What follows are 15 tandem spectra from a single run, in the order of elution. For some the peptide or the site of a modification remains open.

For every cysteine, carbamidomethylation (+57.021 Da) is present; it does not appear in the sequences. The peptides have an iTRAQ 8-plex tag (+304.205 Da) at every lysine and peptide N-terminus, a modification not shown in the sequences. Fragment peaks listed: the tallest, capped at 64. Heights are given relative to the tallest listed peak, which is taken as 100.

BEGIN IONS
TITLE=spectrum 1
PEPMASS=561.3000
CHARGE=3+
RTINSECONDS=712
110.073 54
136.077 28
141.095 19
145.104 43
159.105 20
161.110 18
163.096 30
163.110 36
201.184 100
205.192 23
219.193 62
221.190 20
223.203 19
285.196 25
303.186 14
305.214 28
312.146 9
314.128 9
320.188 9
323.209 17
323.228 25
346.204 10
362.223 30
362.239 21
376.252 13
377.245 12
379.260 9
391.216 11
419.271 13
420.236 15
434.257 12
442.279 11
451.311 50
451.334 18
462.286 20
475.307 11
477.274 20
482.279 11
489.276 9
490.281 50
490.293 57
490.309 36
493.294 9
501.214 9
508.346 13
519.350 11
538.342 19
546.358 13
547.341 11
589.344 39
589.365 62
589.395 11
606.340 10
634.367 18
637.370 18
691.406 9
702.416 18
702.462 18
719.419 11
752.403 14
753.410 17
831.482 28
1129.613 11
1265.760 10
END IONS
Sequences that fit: not identified
Precursor neutral mass: 1680.878 Da

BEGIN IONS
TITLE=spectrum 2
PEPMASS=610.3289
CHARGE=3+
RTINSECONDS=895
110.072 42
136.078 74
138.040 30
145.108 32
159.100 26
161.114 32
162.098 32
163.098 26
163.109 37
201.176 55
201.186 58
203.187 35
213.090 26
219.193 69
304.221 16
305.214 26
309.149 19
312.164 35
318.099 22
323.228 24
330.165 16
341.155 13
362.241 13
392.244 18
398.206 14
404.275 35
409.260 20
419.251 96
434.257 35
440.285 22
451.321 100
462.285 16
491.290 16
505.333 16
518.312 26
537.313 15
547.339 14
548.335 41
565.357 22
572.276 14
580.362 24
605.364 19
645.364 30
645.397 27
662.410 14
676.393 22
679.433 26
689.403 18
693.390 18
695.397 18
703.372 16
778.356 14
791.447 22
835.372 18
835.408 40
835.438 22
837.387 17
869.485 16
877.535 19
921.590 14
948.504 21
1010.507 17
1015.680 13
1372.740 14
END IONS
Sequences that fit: no reliable match
Precursor neutral mass: 1827.965 Da

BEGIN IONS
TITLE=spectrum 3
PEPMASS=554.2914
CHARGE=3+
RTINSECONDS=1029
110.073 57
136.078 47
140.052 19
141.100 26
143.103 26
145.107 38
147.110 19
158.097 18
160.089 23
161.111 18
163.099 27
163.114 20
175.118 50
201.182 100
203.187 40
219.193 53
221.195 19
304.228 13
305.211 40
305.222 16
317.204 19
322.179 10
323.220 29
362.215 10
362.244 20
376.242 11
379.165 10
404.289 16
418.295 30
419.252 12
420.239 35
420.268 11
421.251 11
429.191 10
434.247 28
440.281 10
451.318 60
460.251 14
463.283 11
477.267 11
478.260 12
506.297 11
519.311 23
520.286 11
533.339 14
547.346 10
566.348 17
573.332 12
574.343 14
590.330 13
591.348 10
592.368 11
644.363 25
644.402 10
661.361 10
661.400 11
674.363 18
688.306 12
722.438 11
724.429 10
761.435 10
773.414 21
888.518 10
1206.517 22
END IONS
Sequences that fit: no reliable match
Precursor neutral mass: 1659.852 Da

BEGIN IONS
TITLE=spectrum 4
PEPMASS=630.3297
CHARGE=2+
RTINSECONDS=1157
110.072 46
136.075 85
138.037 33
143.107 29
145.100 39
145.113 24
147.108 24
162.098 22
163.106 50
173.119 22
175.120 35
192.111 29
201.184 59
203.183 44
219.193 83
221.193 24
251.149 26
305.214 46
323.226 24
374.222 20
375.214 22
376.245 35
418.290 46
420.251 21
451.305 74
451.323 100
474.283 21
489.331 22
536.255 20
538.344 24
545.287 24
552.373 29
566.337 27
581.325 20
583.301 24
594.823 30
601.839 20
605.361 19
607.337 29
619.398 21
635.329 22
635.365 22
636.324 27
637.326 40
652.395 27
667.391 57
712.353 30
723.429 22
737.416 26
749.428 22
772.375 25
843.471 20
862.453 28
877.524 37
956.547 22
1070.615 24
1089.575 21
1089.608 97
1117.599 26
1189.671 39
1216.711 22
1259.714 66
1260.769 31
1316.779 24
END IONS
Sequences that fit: unknown
Precursor neutral mass: 1258.645 Da

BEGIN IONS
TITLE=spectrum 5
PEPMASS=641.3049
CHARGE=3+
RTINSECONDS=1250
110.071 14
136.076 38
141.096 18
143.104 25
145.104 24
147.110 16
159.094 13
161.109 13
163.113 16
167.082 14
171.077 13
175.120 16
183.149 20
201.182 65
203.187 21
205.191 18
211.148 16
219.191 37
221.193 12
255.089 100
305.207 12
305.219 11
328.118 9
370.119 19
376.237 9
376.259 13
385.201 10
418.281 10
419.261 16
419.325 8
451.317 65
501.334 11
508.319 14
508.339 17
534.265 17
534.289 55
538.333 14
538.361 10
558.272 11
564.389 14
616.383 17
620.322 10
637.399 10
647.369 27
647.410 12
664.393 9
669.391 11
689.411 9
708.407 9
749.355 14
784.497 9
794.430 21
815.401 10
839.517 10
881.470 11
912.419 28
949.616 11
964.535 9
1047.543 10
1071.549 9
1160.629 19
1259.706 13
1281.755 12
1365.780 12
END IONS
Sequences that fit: {"LTYPCAPGAEYYGR": 0.55}
Precursor neutral mass: 1920.893 Da
Fragment annotation: imm(Y) at 136.076 | y1 at 175.120 | b2-H2O at 501.334 | y4 at 558.272 | b3-H2O at 664.393 | y8 at 912.419

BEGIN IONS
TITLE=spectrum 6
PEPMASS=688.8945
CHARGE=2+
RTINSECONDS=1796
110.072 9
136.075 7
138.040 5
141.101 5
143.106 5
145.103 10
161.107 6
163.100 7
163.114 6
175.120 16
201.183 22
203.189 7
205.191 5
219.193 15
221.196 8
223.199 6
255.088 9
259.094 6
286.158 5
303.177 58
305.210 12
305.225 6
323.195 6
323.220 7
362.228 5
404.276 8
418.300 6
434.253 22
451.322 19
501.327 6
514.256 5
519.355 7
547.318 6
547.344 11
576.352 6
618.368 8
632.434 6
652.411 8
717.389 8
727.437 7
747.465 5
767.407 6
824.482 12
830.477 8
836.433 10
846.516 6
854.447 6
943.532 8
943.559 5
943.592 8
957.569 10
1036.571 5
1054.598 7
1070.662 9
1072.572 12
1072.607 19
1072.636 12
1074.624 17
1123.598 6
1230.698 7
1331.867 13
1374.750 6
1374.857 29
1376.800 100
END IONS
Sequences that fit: {"ELISVLDQR": 0.90}
PTMs: only the fixed ones
Chemical formula: C53[13C]7H105N16[15N]O19
Share of listed intensity explained: 40%
Precursor neutral mass: 1375.774 Da
Fragment annotation: y1 at 175.120 | y2 at 303.177 | whole tag at 305.210 | b1 at 434.253 | y4-NH3 at 514.256 | a2 at 519.355 | b2 at 547.344 | a3 at 632.434 | y6 at 717.389 | b4 at 747.465 | y7 at 830.477 | b5 at 846.516 | y8 at 943.559 | b7 at 1074.624 | precursor at 1376.800

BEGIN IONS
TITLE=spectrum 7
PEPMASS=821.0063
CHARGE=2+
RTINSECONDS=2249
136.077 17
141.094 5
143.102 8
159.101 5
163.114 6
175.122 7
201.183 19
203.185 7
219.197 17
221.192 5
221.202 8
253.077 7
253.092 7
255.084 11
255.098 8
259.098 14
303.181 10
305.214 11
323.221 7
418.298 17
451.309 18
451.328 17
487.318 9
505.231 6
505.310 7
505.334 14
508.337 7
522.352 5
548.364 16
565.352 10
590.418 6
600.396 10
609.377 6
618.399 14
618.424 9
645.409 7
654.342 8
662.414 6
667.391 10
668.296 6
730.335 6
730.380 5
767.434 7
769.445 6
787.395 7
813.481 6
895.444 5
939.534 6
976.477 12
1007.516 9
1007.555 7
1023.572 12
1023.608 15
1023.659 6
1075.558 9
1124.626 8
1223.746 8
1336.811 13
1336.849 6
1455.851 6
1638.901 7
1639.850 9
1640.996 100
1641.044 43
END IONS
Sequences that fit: {"LSLPLFTGGK": 0.90}
PTMs: only the fixed ones
Chemical formula: C63[13C]14H129N17[15N]2O19
Share of listed intensity explained: 20%
Precursor neutral mass: 1639.998 Da
Fragment annotation: whole tag at 305.214 | b1 at 418.298 | y1 at 451.309 | b2-H2O at 487.318 | b2 at 505.334 | y2 at 508.337 | y3 at 565.352 | a3 at 590.418 | b3-H2O at 600.396 | b3 at 618.424 | y5 at 813.481 | y7 at 1023.608 | y9 at 1223.746

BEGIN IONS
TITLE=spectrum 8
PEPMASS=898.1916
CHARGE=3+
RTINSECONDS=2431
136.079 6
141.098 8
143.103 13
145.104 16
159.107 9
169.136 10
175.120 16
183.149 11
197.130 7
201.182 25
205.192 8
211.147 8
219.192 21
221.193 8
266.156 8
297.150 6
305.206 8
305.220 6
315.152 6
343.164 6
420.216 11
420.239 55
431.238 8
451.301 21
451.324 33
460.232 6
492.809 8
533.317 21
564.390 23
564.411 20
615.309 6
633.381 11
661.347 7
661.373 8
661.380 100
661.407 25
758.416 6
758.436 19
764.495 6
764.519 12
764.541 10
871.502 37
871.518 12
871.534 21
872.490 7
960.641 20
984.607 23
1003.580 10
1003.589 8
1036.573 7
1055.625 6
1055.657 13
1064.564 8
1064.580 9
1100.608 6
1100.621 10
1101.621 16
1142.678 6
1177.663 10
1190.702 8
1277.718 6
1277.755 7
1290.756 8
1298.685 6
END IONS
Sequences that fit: {"DIQPLIASSSVSDDPVSILK": 0.99}
PTMs: only the fixed ones
Chemical formula: C105[13C]14H202N28[15N]2O39
Share of listed intensity explained: 40%
Source protein: RNase H type-1 domain-containing protein (Ahy_A05g022470, A0A445D0R4)
Protein's organism: Arachis hypogaea
Precursor neutral mass: 2691.553 Da
Fragment annotation: b1 at 420.239 | y1 at 451.324 | b2 at 533.317 | y2 at 564.411 | a3 at 633.381 | b3 at 661.380 | b4 at 758.436 | y4 at 764.519 | b5 at 871.518 | y6 at 960.641 | b6 at 984.607 | b7 at 1055.625 | b8 at 1142.678 | y8 at 1190.702 | y9 at 1277.718

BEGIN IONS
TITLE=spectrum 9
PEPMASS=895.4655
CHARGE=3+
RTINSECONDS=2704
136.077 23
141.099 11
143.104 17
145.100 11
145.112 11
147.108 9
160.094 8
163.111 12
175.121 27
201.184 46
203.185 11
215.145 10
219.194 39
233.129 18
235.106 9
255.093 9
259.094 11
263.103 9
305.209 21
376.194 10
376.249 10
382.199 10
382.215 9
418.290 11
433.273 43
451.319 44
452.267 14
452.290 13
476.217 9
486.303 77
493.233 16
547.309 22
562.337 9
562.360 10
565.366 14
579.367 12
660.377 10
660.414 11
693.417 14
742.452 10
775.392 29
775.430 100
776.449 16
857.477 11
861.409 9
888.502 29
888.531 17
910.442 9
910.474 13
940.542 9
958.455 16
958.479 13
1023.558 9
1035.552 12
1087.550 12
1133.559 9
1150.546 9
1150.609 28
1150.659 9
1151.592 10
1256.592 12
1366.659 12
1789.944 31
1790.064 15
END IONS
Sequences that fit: {"QNLDIFDFSLTNDDYQK": 0.98}
PTMs: only the fixed ones
Chemical formula: C106[13C]14H182N28[15N]2O39
Share of listed intensity explained: 30%
Precursor neutral mass: 2683.375 Da
Fragment annotation: imm(Y) at 136.077 | b1 at 433.273 | y1 at 451.319 | b2 at 547.309 | y2-NH3 at 562.360 | y2 at 579.367 | y3 at 742.452 | b4 at 775.430 | y4 at 857.477 | b5 at 888.502 | b7-NH3 at 1133.559 | b7 at 1150.609

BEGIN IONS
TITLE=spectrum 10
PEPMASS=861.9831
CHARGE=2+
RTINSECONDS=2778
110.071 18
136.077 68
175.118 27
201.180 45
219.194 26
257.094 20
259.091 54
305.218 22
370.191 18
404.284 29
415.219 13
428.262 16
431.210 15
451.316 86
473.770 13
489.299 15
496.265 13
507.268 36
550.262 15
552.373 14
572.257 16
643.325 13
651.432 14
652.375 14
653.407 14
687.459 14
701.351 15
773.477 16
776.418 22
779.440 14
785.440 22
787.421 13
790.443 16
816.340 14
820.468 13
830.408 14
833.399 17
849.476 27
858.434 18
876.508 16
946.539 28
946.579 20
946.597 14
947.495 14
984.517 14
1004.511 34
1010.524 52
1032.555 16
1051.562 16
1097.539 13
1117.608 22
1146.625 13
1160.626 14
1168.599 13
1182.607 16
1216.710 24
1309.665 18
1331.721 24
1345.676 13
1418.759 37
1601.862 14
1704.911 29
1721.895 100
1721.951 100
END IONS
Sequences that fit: {"SDVLGQFMPLVGR": 0.80}
Precursor neutral mass: 1721.952 Da
Fragment annotation: y1 at 175.118 | b2 at 507.268 | y8 at 947.495 | y9 at 1004.511 | b7 at 1051.562 | y10 at 1117.608 | b8 at 1182.607 | y11 at 1216.710 | y12 at 1331.721

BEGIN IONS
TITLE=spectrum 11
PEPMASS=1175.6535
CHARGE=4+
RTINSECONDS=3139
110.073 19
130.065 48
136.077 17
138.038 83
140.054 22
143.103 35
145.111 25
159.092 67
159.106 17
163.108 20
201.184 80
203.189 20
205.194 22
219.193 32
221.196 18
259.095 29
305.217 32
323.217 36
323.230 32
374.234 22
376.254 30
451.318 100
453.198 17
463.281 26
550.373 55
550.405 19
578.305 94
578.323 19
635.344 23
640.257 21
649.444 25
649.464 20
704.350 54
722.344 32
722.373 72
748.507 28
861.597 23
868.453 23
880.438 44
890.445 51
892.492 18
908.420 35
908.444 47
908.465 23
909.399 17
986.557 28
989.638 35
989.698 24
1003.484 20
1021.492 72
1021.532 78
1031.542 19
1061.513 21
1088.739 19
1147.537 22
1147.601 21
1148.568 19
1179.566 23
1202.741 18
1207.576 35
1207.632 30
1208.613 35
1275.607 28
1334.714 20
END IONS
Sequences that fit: unidentified
Precursor neutral mass: 4698.585 Da

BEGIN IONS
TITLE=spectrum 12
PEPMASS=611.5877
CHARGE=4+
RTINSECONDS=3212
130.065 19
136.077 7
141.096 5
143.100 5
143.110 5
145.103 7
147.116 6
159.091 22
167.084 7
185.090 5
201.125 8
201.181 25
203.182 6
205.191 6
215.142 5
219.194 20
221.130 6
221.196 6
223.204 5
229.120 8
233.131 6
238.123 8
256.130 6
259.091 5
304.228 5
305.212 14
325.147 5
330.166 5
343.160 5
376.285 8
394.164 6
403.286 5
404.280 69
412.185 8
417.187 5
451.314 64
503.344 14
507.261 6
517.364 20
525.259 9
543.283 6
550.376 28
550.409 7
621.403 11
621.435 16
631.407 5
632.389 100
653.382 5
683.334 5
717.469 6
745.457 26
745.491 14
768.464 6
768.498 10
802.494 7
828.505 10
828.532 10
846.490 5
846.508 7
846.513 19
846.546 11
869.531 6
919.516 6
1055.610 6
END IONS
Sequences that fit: no reliable match
Precursor neutral mass: 2442.322 Da

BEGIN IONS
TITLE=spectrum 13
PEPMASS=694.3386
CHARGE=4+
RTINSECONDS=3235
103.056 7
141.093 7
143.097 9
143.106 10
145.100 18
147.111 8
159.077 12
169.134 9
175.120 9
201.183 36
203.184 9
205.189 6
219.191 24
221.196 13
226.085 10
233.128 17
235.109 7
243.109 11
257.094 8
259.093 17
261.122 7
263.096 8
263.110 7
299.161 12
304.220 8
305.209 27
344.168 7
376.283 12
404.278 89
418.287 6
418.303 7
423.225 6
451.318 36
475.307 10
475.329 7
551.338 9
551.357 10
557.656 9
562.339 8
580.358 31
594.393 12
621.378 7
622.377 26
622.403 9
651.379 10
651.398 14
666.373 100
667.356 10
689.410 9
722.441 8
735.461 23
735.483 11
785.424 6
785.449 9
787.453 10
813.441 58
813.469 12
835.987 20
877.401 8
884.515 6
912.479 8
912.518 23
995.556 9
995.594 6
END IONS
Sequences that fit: {"VFDFVNQESDFFGTDAAEK": 0.99}
PTMs: only the fixed ones
Chemical formula: C112[13C]14H184N28[15N]2O40
Share of listed intensity explained: 41%
Precursor neutral mass: 2773.325 Da
Fragment annotation: a1 at 376.283 | b1 at 404.278 | y1 at 451.318 | b2 at 551.357 | y2 at 580.358 | y3 at 651.398 | b3 at 666.373 | y4 at 722.441 | a4 at 785.449 | b4 at 813.441 | a5 at 884.515 | b5 at 912.518

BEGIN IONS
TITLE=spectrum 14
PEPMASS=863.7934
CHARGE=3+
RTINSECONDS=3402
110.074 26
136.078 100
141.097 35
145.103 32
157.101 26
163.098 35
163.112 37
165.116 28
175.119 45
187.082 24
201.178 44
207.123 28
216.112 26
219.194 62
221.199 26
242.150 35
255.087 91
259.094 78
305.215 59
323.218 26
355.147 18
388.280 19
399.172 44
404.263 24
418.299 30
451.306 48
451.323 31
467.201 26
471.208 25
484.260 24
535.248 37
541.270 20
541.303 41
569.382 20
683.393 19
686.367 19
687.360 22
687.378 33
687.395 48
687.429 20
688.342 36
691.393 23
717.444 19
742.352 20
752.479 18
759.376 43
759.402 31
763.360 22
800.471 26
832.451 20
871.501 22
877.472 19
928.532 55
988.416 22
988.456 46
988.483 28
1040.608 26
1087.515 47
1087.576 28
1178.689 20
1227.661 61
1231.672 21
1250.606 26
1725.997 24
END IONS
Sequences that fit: not identified
Precursor neutral mass: 2588.358 Da

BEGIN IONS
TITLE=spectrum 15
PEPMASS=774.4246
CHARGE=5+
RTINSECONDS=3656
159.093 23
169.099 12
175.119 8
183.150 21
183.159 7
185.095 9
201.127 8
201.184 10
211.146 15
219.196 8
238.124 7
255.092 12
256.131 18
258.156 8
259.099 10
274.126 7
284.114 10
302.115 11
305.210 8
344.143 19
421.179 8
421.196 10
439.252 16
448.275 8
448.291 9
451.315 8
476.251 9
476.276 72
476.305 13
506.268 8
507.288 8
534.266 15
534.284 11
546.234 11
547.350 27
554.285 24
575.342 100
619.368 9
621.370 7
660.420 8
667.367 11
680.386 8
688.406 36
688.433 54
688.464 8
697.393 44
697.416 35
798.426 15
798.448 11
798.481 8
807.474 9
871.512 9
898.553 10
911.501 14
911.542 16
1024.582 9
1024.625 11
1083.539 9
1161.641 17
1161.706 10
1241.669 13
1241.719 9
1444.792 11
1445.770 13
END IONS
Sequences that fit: {"GNVLPIIDDIMAVDWVSPALPADHLLTPPGSAIR": 0.90}
PTMs: only the fixed ones
Chemical formula: C169[13C]7H283N44[15N]O50S
Share of listed intensity explained: 56%
Precursor neutral mass: 3867.087 Da
Fragment annotation: imm(W) at 159.093 | int(PA) at 169.099 | y1 at 175.119 | int(LP-CO) at 183.150 | int(LP) at 211.146 | int(SPA) at 256.131 | int(DW) at 302.115 | int(IDD) at 344.143 | int(PIID) at 439.252 | a2 at 448.275 | b2 at 476.276 | int(PADHL) at 534.266 | a3 at 547.350 | int(PIIDD) at 554.285 | b3 at 575.342 | int(PIIDDI) at 667.367 | b4 at 688.433 | y7 at 697.393 | y8 at 798.448 | b6 at 898.553 | y9 at 911.542 | y10 at 1024.625 | b9 at 1241.719 | y14 at 1444.792

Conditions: Biological source: Arachis hypogaea. Sample details: run type: fraction series; material: shell; extract: high-pH reversed-phase peptide fraction; itraq channels: mixed treatment conditions. Digested with trypsin. Measured on TripleTOF 5600.